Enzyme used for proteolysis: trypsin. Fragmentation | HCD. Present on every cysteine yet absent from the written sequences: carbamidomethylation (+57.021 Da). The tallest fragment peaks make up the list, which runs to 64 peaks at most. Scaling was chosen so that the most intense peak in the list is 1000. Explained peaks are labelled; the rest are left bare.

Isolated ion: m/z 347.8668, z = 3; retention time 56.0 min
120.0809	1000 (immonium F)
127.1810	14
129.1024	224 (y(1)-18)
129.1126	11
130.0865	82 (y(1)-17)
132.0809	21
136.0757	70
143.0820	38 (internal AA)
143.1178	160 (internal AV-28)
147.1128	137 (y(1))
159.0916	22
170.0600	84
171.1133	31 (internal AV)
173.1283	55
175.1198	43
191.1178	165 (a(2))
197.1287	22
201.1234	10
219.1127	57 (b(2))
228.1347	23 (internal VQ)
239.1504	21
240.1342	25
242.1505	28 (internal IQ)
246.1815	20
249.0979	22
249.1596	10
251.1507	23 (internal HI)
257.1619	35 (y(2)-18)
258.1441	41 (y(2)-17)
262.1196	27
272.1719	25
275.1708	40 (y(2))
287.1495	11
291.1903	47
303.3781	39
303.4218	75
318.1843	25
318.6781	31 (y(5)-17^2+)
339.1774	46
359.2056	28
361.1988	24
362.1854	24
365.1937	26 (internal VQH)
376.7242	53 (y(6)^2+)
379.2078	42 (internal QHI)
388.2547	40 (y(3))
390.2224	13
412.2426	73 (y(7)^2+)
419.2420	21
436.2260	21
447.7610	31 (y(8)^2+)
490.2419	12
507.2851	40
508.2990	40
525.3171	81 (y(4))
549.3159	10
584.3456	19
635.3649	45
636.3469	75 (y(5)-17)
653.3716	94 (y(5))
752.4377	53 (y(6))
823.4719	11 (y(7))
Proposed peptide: FAAVQHIQK
Confidence in the match: confident
Molecular formula: C48H76N14O12 | Bond coverage: 8 of 8 | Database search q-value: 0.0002 | Measured neutral mass: 1040.579 Da | Residues whose order the peaks leave open: none